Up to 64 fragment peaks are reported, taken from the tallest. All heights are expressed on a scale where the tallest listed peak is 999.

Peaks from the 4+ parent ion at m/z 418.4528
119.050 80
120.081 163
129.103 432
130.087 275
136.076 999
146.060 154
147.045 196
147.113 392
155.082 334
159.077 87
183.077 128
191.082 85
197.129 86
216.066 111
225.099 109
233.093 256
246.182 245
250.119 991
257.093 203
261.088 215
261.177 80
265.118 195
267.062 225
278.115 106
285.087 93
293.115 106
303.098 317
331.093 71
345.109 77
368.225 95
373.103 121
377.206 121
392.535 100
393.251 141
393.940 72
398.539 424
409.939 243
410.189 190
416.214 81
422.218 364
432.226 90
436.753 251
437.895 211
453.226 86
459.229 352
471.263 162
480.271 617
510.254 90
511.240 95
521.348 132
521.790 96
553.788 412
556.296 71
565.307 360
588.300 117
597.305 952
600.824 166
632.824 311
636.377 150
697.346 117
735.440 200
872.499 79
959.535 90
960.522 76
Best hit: NYEASM[+15.9949]SHVDKFVK
Probability: 99%
Monoisotopic mass: 1669.7770 Da
Precursor error: +3.0 ppm
Intensity explained: 69%
Backbone bonds with an ion: 12 of 13
From protein: Inositol polyphosphate-5-phosphatase A (INPP5A, Q14642)
Residues: 60-73
Species: Homo sapiens
Order not shown by the fragments: N1-Y2
Fragment assignments:
119.050 80 n/a
120.081 163 Imm-F
129.103 432 y1-H2O+
130.087 275 y1-NH3+
136.076 999 Imm-Y
146.060 154 n/a
147.045 196 n/a
147.113 392 y1+
155.082 334 n/a
159.077 87 AS internal
183.077 128 n/a
191.082 85 n/a
197.129 86 y3++
216.066 111 n/a
225.099 109 SH internal
233.093 256 n/a
246.182 245 y2+
250.119 991 a2+
257.093 203 n/a
261.088 215 b2-NH3+
261.177 80 y4++
265.118 195 YE-CO internal
267.062 225 n/a
278.115 106 b2+
285.087 93 n/a
293.115 106 YE internal
303.098 317 n/a
331.093 71 n/a
345.109 77 n/a
368.225 95 y6++
373.103 121 n/a
377.206 121 n/a
392.535 100 n/a
393.251 141 y3+
393.940 72 n/a
398.539 424 y10+++
409.939 243 n/a
410.189 190 n/a
416.214 81 n/a
422.218 364 y11+++
432.226 90 n/a
436.753 251 y7++
437.895 211 n/a
453.226 86 n/a
459.229 352 n/a
471.263 162 y8-H2O++
480.271 617 y8++
510.254 90 n/a
511.240 95 n/a
521.348 132 y4+
521.790 96 y9-CH4SO++
553.788 412 y9++
556.296 71 n/a
565.307 360 y10-CH4SO++
588.300 117 y10-H2O++
597.305 952 y10++
600.824 166 y11-CH4SO++
632.824 311 y11++
636.377 150 y5+
697.346 117 y12++
735.440 200 y6+
872.499 79 y7+
959.535 90 y8+
960.522 76 n/a

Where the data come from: This one is from Homo sapiens. The digestion used trypsin. MS2 fragmentation method: HCD.